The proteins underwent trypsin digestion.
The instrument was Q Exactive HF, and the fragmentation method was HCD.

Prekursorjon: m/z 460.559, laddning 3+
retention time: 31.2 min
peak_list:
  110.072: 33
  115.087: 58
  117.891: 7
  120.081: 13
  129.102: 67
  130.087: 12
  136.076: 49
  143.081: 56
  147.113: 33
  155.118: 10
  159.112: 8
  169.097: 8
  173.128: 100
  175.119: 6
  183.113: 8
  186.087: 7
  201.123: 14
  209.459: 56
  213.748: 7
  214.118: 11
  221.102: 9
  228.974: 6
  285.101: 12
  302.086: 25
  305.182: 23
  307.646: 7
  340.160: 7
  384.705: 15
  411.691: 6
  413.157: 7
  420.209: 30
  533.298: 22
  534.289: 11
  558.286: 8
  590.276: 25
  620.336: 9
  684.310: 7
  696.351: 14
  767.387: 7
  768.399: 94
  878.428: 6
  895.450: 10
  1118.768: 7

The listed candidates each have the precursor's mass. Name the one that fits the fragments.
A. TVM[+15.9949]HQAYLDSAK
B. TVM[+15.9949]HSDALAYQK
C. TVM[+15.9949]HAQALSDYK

Pick A, TVM[+15.9949]HQAYLDSAK. Count of matched b and y ions: 10 for A, 4 for B and 6 for C.

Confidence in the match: confident, 98%
Peak labels: 147.113 [y1], 305.182 [y3], 420.209 [y4], 533.298 [y5], 696.351 [y6], 767.387 [y7], 895.450 [y8], 590.276 [y10(2+)], 201.123 [b2], 684.310 [b6], 129.102 [y1-H2O], 130.087 [y1-NH3], 878.428 [y8-NH3], 183.113 [b2-H2O], 173.128 [a2], 285.101 [internal-M[+15.9949]H], 413.157 [internal-M[+15.9949]HQ], 110.072 [imm. H], 136.076 [imm. Y]